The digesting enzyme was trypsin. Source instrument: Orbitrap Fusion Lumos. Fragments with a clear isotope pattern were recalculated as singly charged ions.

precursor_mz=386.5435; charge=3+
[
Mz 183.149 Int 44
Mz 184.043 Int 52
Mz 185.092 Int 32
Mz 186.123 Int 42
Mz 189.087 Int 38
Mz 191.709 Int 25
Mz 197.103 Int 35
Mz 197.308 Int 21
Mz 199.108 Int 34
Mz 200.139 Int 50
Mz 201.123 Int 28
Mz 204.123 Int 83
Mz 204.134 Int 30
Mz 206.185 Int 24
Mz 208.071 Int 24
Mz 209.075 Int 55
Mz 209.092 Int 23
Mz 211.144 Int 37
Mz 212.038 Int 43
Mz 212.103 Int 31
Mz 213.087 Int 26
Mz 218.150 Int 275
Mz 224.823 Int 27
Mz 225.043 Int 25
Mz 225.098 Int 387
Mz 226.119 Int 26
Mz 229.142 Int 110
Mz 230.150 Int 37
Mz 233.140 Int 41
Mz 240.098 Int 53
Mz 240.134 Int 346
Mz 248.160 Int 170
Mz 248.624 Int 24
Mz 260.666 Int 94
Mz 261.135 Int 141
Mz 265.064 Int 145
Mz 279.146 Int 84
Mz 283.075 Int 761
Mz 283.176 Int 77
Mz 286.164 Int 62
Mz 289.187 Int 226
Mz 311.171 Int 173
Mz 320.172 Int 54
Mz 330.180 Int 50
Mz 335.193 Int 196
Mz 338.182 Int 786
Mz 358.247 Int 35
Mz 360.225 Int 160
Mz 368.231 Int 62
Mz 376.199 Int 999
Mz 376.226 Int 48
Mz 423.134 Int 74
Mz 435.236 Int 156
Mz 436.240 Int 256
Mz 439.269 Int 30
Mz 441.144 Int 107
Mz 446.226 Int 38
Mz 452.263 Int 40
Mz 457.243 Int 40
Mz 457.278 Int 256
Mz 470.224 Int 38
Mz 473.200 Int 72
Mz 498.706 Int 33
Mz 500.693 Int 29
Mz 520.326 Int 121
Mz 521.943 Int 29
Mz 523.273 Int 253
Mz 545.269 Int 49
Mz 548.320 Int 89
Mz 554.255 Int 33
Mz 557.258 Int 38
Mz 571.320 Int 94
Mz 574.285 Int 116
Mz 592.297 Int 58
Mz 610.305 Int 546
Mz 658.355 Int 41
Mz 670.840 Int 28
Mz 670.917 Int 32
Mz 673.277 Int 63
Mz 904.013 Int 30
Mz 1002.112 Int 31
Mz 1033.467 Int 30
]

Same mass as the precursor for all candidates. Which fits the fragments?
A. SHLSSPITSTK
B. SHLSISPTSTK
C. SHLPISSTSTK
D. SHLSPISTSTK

Option C.

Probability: 99%
Peak assignments: 248.160 (y2+), 335.193 (y3+), 436.240 (y4+), 523.273 (y5+), 610.305 (y6+), 225.098 (b2+), 338.182 (b3+), 435.236 (b4+), 548.320 (b5+), 230.150 (y2-H2O+), 592.297 (y6-H2O+), 320.172 (b3-H2O+), 197.103 (a2+), 520.326 (a5+)